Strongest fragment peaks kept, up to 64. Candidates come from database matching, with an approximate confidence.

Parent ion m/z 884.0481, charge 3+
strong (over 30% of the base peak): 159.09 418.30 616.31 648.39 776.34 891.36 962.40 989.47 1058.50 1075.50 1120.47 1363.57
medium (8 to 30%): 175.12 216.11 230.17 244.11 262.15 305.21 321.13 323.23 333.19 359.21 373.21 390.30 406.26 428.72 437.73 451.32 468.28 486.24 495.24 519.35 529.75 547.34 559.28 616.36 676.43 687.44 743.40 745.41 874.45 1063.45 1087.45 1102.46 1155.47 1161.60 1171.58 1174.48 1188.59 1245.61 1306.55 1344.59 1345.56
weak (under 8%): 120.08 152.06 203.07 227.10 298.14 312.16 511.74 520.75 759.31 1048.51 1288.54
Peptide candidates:
1) [+304.2071]-LES[+79.9663]EEDSIGWGTADC[+57.0215]GPEASR | very strong
Calculated mass: 2649.1226 Da | Matched intensity: 63% | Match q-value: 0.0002
Peak identities: {"175.12": "y1", "262.15": "y2", "333.19": "y3", "559.28": "y5", "616.31": "y6", "776.34": "y7", "891.36": "y8", "962.40": "y9", "1063.45": "y10", "1120.47": "y11", "1306.55": "y12", "1363.57": "y13", "418.30": "b1", "547.34": "b2", "1087.45": "b6", "1174.48": "b7", "1344.59": "b9", "759.31": "y7-NH3", "1102.46": "y11-H2O", "1288.54": "y12-H2O", "1345.56": "y13-H2O", "616.36": "b3-H3PO4", "745.41": "b4-H3PO4", "874.45": "b5-H3PO4", "989.47": "b6-H3PO4", "390.30": "a1", "519.35": "a2", "203.07": "int DS", "216.11": "int GW-CO", "227.10": "int PE", "244.11": "int GW", "298.14": "int PEA", "159.09": "Imm-W", "305.21": "whole tag"}

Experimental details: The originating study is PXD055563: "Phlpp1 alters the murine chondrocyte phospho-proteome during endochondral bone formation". The origin of the sample is Mus musculus. Digested with trypsin. The measurements were made on Orbitrap Fusion Lumos.